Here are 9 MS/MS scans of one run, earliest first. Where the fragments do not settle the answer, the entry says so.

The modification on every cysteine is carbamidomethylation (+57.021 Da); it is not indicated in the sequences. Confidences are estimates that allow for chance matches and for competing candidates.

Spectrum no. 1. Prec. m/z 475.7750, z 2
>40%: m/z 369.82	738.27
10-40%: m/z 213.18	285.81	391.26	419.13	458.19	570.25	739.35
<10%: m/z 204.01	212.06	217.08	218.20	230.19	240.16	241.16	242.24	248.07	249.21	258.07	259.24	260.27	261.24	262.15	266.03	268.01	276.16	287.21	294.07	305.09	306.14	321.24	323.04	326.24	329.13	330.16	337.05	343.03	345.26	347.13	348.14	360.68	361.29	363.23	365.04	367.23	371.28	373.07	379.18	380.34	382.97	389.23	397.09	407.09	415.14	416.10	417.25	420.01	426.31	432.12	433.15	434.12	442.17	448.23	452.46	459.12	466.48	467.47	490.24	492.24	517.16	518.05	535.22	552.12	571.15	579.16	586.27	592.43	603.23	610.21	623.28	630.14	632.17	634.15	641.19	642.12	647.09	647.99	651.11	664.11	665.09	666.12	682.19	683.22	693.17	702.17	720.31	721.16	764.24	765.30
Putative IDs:
1) VIPAHQTGK 99%
Matched intensity: 51%
Bond coverage: 6 of 8
Taxon: Bacillus subtilis
Measured neutral mass: 949.535 Da
Order taken from the database: V1-I2, G8-K9
Marked peaks:
y2 204.01
y3 305.09
y4 433.15
y5 570.25
y5^2 285.81
y6 641.19
y7 738.27
y7^2 369.82
b2 213.18
y4-18 415.14
y4-17 416.10
y7-18 720.31
b4-18 363.23
y4-17 iso1 417.25
y5 iso1 571.15
y6 iso1 642.12
y7-18 iso1 721.16
y7 iso1 739.35

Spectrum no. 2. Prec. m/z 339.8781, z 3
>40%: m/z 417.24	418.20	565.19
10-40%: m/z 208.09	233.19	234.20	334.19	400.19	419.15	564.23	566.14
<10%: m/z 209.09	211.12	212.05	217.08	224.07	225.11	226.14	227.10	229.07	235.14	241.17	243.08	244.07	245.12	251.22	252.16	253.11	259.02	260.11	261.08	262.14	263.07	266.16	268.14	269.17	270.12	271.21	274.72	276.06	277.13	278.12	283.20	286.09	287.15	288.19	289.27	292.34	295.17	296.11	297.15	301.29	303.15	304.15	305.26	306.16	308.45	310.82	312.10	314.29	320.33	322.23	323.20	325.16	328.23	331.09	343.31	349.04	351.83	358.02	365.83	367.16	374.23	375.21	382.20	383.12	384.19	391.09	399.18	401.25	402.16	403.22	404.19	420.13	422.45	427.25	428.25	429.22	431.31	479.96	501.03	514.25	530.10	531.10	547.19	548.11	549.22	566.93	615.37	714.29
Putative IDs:
1) RFVK[+70.0419]ELR 90%
Matched intensity: 18%
Bond coverage: 4 of 6
Taxon: Bacillus subtilis
Measured neutral mass: 1016.612 Da
Order taken from the database: R1-F2, L6-R7
Marked peaks:
y2 288.19
y3 417.24
y4 615.37
b2 304.15
b3 403.22
y3-17 400.19
p-18^3 334.19
b3 iso1 404.19

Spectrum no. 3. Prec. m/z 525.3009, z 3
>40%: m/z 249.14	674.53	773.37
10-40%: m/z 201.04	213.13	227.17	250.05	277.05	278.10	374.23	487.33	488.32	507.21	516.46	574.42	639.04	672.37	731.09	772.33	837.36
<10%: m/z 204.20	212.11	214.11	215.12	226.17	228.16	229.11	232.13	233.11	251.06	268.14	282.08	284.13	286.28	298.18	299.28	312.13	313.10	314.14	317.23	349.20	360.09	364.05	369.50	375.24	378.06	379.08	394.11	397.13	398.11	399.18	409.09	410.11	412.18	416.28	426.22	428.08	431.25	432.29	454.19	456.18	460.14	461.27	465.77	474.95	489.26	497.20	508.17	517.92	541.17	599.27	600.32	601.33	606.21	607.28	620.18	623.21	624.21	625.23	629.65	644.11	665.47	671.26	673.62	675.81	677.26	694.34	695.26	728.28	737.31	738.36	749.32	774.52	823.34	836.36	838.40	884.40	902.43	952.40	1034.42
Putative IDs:
1) LIAELSK[+70.0419]ELGTAMK 45%
Measured neutral mass: 1572.881 Da
Marked peaks:
y3 349.20
y5 507.21
y7 749.32
y9 1034.42
y10^2 574.42
y11^2 639.04
y12^2 674.53
y13^2 731.09
b2 227.17
b3 298.18
y12-18^2 665.47

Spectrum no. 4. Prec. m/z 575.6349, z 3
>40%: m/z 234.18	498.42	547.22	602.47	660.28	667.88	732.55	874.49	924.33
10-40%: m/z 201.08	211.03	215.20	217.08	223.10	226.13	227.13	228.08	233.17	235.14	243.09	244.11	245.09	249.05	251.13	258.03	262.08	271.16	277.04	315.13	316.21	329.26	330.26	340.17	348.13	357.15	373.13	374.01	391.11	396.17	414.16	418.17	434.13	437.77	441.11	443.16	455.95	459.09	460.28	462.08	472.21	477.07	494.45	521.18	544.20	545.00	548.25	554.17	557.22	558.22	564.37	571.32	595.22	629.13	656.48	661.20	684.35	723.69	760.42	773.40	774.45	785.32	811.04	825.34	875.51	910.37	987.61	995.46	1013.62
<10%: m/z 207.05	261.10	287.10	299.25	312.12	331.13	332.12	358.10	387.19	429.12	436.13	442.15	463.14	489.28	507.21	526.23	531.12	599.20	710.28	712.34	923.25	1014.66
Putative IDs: unknown
Measured neutral mass: 1723.883 Da

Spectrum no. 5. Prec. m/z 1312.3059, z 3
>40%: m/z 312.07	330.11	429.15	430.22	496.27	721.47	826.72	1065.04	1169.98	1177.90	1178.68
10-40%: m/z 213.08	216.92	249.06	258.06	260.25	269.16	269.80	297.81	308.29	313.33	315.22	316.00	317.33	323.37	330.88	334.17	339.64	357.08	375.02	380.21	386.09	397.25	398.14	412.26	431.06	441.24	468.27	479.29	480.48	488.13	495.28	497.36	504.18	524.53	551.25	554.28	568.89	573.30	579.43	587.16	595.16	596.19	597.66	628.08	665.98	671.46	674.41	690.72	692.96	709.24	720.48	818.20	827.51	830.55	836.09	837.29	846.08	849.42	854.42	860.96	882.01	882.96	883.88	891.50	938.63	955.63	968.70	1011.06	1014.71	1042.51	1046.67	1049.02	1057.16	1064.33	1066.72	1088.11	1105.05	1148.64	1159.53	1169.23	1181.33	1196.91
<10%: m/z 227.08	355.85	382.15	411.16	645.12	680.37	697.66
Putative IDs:
1) DTIVFCM[+15.9949]IGAANRDPEAFEQPDVFNIHREDLGIK isolated at M+1 60%
2) DTIVFCM[+15.9949]IGAANRDPEAFEQPDVFN[+0.9840]IHREDLGIK 20%
3) DTIVFCM[+15.9949]IGAANRDPEAFEQ[+0.9840]PDVFNIHREDLGIK 5%
Either deamidation, or the instrument picked a heavier isotope.
Taxon: Bacillus subtilis
Measured neutral mass: 3933.896 Da (M+1 peak)
Marked peaks, assuming the first:
y2 260.25
y3 317.33
y4 430.22
y6 674.41
y7 830.55
y18^2 1065.04
y20^2 1177.90
b2 216.92
b3 330.11
b4 429.15
b3-18 312.07
b4-18 411.16
y4 iso1 431.06

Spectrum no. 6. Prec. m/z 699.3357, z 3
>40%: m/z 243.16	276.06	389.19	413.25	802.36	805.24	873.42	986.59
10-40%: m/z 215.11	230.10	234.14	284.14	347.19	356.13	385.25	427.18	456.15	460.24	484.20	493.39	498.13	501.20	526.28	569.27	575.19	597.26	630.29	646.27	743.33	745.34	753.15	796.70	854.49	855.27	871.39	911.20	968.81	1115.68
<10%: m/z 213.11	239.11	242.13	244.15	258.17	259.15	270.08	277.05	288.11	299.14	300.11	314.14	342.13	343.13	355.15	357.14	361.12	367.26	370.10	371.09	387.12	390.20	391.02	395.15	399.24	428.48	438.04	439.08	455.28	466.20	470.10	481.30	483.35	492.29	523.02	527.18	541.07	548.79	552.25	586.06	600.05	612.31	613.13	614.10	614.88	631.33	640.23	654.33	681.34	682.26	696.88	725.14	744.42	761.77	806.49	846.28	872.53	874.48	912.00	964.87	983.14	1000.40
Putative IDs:
1) CDLVSEQELEQLENVLR, carrying a sodium ion in place of a proton (+21.982 Da) at an undetermined site 90%
Taxon: Bacillus subtilis
Measured neutral mass: 2094.985 Da
Marked peaks:
y2 288.11
y3 387.12
y4 501.20
y5 630.29
y6 743.33
y7 871.39
y8 1000.40
y12^2 761.77
y13^2 805.24
y14^2 854.49
y15^2 911.20
y16^2 968.81
b2 276.06
b3 389.19
b5 575.19
y4-17 484.20
y5-18 612.31
b3-18 371.09
b4-18 470.10
a3 361.12
b3 iso1 390.20
y5 iso1 631.33
y6 iso1 744.42
y7 iso1 872.53

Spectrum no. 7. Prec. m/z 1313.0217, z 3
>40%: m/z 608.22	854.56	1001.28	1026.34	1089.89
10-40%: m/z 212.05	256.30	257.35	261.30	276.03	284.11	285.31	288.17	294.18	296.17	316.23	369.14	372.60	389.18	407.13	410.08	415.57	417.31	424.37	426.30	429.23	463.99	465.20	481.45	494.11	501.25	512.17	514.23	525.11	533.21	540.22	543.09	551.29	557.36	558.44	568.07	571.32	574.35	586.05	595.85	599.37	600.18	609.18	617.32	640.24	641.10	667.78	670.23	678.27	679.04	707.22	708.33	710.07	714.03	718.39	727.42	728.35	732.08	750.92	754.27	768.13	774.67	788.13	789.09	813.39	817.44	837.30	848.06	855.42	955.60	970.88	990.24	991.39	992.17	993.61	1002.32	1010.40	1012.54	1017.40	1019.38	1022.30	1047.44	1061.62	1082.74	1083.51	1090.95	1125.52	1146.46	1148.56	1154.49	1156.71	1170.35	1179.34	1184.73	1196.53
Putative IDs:
1) KDGKLPVVNFAAGGVATPADAALMM[+15.9949]QLGADGVFVGSGIFK isolated at M+1 80%
Measured neutral mass: 3936.043 Da (M+1 peak)
Marked peaks:
y2 294.18
y3 407.13
y4 463.99
y5 551.29
y6 608.22
y7 707.22
y8 854.56
y10 1010.40
y11 1125.52
y12 1196.53
b4 429.23
b15^2 727.42
b17^2 813.39
b22^2 1026.34
b23^2 1082.74
b24^2 1148.56
y3-18 389.18
y2-18 or y5^2 276.03
b8 or y8-17 837.30
y6 iso1 609.18
y7 iso1 708.33
y8 iso1 855.42

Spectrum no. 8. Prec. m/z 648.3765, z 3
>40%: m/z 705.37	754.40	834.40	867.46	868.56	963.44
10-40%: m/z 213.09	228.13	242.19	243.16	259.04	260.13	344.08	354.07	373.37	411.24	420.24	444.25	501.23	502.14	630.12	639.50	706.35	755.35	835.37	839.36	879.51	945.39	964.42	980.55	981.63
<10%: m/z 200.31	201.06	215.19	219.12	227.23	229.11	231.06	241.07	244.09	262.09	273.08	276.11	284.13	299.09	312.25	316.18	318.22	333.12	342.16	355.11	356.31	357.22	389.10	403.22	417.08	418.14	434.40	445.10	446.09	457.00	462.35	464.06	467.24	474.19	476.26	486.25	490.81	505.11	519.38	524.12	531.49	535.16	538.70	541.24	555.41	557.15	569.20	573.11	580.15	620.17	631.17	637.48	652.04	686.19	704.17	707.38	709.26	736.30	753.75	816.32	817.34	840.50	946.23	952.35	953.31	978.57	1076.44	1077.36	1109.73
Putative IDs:
1) K[+70.0419]IVLDDLIEEGFGALIK 85%
Matched intensity: 55%
Bond coverage: 11 of 16
Taxon: Bacillus subtilis
Measured neutral mass: 1942.108 Da
Order taken from the database: K1-I2, L4-D6, G11-F12, I16-K17
Marked peaks:
y2 260.13
y3 373.37
y4 444.25
y5 501.23
y7 705.37
y8 834.40
y9 963.44
y10 1076.44
y10^2 538.70
b2 312.25
b3 411.24
b6 754.40
b7 867.46
b8 980.55
b8^2 490.81
b9 1109.73
b9^2 555.41
y2-17 243.16
a2 284.13
b11-18^2 or b5 639.50
y4 iso1 445.10
y7 iso1 706.35
b6 iso1 755.35
y8 iso1 835.37
b7 iso1 868.56
y9 iso1 964.42
b8 iso1 981.63
y10 iso1 1077.36

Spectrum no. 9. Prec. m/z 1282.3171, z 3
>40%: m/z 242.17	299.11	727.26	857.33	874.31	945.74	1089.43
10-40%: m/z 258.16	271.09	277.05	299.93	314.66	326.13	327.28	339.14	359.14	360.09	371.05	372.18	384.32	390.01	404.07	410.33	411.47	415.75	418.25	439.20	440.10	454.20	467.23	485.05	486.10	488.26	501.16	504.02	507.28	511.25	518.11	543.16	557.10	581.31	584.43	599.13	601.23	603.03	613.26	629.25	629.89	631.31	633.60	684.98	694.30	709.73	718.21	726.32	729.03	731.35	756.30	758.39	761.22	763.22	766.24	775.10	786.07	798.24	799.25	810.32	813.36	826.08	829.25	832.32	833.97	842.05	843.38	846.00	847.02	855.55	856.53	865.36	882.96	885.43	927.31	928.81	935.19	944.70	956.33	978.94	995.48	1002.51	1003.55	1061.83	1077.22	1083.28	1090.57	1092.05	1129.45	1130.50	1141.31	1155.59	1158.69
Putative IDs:
1) QEIM[+15.9949]EQVAPLGPAYQAGTMAGNPASILSGIACLEVLK isolated at M+1 60%
2) QEIM[+15.9949]EQVAPLGPAYQAGTMAGN[+0.9840]PASILSGIACLEVLK 25%
Either deamidation, or the instrument picked a heavier isotope.
Taxon: Bacillus subtilis
Measured neutral mass: 3843.929 Da (M+1 peak)
Marked peaks, assuming the first:
y3 359.14
y4 488.26
y5 601.23
y6 761.22
y7 832.32
y8 945.74
y9 1002.51
y10 1089.43
b2 258.16
b3 371.05
b4 518.11
b7 874.31
b10 1155.59
y2-18 242.17
b7-17 857.33
y9 iso1 1003.55
y10 iso1 1090.57

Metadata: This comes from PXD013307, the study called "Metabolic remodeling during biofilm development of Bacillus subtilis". The sample comes from Bacillus subtilis subsp. subtilis NCIB 3610 = ATCC 6051 = DSM 10. Experimental condition: strain: NCIB 3610; material: pellicle biofilm cells; time: 28 h. The digesting enzyme was trypsin. Fragmentation was carried out by HCD. Fragment tolerance: 0.5 m/z.